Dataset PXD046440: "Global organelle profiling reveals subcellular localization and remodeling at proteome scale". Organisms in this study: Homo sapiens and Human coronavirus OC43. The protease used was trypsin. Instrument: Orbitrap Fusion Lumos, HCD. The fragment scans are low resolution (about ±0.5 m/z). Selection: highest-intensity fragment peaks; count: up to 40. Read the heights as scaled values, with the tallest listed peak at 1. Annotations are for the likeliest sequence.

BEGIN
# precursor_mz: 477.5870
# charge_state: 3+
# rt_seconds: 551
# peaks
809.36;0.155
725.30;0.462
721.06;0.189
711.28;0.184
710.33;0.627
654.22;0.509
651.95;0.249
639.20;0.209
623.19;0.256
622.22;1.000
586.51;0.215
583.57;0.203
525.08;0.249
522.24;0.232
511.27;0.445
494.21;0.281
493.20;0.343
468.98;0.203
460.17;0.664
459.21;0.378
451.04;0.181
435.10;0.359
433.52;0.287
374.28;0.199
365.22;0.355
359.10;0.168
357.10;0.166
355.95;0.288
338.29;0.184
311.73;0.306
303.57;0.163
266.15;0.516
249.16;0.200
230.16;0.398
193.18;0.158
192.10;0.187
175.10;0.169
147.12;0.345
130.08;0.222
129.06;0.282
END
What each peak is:
* 147.12 = y1 +K
* 374.28 = y3 +NL
* 511.27 = y4 +H
* 639.20 = y5 +Q
* 710.33 = y6 +A
* 355.95 = y6(2+)
* 809.36 = y7 +V
* 583.57 = y10(2+) +VQE
* 266.15 = b2 +AH(+57.02)
* 365.22 = b3 +V
* 493.20 = b4 +Q
* 622.22 = b5 +E
* 311.73 = b5(2+)
* 586.51 = b10(2+)
* 129.06 = y1-18
* 623.19 = b5 M+1
* 711.28 = y6 M+1
ID: AH(+57.02)VQEVAQHNLK
Probability correct: 45%
Close rivals: (+57.02)-AHVQEVAQHNLK (45%)
Localization is not certain.
Protein match: Kinectin (KTN1, Q86UP2); Protein positions: 909-920; Precursor neutral mass: 1429.739 Da